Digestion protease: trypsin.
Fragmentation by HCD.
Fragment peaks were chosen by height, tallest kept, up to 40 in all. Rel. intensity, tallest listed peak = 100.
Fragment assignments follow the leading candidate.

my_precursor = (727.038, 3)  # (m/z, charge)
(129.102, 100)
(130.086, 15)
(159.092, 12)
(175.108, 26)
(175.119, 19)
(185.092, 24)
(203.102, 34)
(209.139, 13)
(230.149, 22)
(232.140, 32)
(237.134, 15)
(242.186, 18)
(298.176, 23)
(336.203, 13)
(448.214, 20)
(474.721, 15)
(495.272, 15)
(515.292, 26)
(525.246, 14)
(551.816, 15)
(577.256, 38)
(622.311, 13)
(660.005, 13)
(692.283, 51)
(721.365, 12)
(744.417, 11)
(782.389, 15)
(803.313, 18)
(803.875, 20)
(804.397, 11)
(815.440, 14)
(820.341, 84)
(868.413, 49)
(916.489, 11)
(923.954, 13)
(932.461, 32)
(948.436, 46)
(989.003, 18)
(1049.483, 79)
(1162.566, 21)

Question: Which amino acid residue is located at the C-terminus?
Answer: Arginine, written R.

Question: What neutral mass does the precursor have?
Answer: 2178.092 Da, obtained as 3 × (m/z − 1.00728).

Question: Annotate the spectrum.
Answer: y1 175.12; y2 232.14; y4 448.21; y5 577.26; y6 692.28; y7 820.34; y8 948.44; y8(2+) 474.72; y9 1049.48; y9(2+) 525.25; y10 1162.57; y13(2+) 782.39; y15(2+) 868.41; y16(2+) 932.46; y17(2+) 989.00; b2 203.10; b7 744.42; y7-17 803.31; y16-17(2+) 923.95; b2-18 185.09; b3-18 298.18; a2 175.11; prec-17(3+) 721.37; internal-TK 230.15; internal-LK 242.19; internal-KSWI 515.29; Imm-W 159.09

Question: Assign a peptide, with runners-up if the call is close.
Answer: TTLKGDKSWITKQDESEGR
Est. probability: 0.99

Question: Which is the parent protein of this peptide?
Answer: Zinc finger protein 185 (ZNF185, O15231), residues 33 to 51.

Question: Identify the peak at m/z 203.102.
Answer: The ion b2 accounts for m/z 203.102: the first 2 residues (TT), charge 1+.

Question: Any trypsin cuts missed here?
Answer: The count is 3, after K4, K7 and K12.